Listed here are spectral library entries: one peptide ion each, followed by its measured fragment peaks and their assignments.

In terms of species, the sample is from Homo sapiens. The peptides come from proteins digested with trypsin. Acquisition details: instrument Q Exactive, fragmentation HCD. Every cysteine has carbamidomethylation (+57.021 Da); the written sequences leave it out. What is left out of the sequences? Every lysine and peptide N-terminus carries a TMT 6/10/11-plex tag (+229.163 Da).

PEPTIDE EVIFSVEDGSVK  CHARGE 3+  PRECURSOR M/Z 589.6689
- 120.081 (241) "immonium F"
- 136.076 (40)
- 159.092 (29)
- 159.113 (119) "internal SV-CO"
- 173.056 (21) "internal DG"
- 175.119 (35)
- 187.108 (51) "internal SV"
- 188.160 (35)
- 199.072 (22)
- 201.124 (35) "internal VE-CO"
- 217.097 (104)
- 227.066 (86) "internal ED-H2O"
- 229.118 (50) "internal VE"
- 230.170 (348) "cleaved tag"
- 242.077 (35) "internal DGS-H2O"
- 245.077 (41) "internal ED"
- 248.181 (165)
- 260.088 (20) "internal DGS"
- 284.088 (23)
- 315.260 (27)
- 325.114 (26)
- 331.218 (69) "a1"
- 335.098 (29)
- 343.254 (34)
- 344.146 (22) "internal VED"
- 353.108 (33)
- 359.213 (296) "b1"
- 359.249 (25) "y1-NH3"
- 365.238 (21)
- 371.119 (21)
- 375.273 (42)
- 376.276 (999) "y1"
- 394.232 (77)
- 400.096 (21)
- 428.093 (50)
- 429.768 (27)
- 430.287 (91) "a2"
- 457.122 (84)
- 458.281 (644) "b2"
- 475.344 (342) "y2"
- 477.324 (23)
- 543.371 (51) "a3"
- 562.376 (149) "y3"
- 568.323 (22)
- 570.361 (35)
- 571.366 (830) "b3"
- 601.388 (41) "y4-H2O"
- 619.399 (273) "y4"
- 669.313 (42)
- 690.441 (55) "a4"
- 716.413 (67) "y5-H2O"
- 718.434 (404) "b4"
- 734.424 (243) "y5"
- 777.469 (51) "a5"
- 787.456 (564) "b5-H2O"
- 805.467 (430) "b5"
- 845.457 (82) "y6-H2O"
- 858.529 (21)
- 863.467 (118) "y6"
- 876.542 (26) "a6"
- 886.523 (68) "b6-H2O"
- 904.537 (47) "b6"
- 1033.580 (38) "b7"
- 1274.647 (20) "b10-H2O"
Estimated confidence: 99%

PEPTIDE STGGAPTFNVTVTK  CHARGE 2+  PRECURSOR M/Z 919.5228
- 120.081 (46) "immonium F"
- 138.055 (71)
- 143.488 (31)
- 146.140 (33)
- 150.394 (34)
- 156.764 (35)
- 157.106 (36)
- 167.662 (34)
- 173.150 (63)
- 175.119 (57)
- 188.160 (52)
- 204.224 (41)
- 213.553 (37)
- 230.170 (999) "cleaved tag"
- 232.508 (38)
- 261.994 (40)
- 262.119 (42) "internal FN"
- 278.190 (43)
- 289.207 (52) "a1"
- 317.204 (179) "b1"
- 376.276 (382) "y1"
- 390.255 (61) "a2"
- 418.250 (97) "b2"
- 419.223 (51)
- 429.590 (50)
- 460.219 (98) "internal PTFN"
- 475.274 (74) "b3"
- 477.322 (444) "y2"
- 531.290 (68)
- 532.293 (502) "b4"
- 559.290 (65) "internal PTFNV"
- 575.337 (426) "a5"
- 575.376 (53)
- 576.391 (346) "y3"
- 603.330 (800) "b5"
- 650.367 (49)
- 677.438 (417) "y4"
- 776.507 (87) "y5"
- 801.429 (82) "b7"
- 830.930 (62)
- 890.549 (76) "y6"
- 911.025 (62)
- 948.497 (105) "b8"
- 1062.543 (199) "b9"
- 1161.606 (246) "b10"
- 1235.719 (319) "y9"
- 1262.662 (99) "b11"
- 1577.995 (87)
- 1679.913 (99)
- 1682.923 (341)
- 1683.948 (102)
Estimated confidence: 99%